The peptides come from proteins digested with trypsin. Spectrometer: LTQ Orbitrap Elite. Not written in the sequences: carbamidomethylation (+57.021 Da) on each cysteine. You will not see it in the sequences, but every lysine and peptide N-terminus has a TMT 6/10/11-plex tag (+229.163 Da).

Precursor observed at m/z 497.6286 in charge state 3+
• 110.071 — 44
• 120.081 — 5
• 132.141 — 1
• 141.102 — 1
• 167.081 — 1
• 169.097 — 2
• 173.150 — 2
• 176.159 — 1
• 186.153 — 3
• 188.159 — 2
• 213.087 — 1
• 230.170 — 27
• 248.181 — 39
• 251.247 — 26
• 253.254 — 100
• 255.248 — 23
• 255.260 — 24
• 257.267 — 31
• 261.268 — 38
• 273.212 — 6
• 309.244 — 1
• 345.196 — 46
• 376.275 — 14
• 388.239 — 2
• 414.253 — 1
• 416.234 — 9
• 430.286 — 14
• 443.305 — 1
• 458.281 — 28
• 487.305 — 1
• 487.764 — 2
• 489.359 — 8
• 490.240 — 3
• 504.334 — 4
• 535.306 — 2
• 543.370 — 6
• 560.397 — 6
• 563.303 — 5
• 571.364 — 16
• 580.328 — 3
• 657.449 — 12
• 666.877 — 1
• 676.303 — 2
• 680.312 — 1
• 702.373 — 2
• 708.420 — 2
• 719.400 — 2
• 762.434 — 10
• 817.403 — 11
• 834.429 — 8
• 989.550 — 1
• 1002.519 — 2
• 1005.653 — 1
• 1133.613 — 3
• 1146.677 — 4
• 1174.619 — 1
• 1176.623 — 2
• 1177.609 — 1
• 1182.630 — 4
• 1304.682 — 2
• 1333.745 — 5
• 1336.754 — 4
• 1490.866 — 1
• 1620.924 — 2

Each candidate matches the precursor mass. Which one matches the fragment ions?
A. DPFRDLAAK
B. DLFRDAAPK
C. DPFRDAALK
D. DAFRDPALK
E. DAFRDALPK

D fits best.

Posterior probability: 99%
Marked peaks: immonium F at 120.081, cleaved tag at 230.170, b1 at 345.196, y1 at 376.275, a2 at 388.239, b2 at 416.234, y2 at 489.359, int(AFRD) at 490.240, a3 at 535.306, y3-NH3 at 543.370, y3 at 560.397, b3 at 563.303, y4 at 657.449, b4-NH3 at 702.373, b4 at 719.400, b5-NH3 at 817.403, b5 at 834.429, b7 at 1002.519, y8 at 1146.677, precursor at 1490.866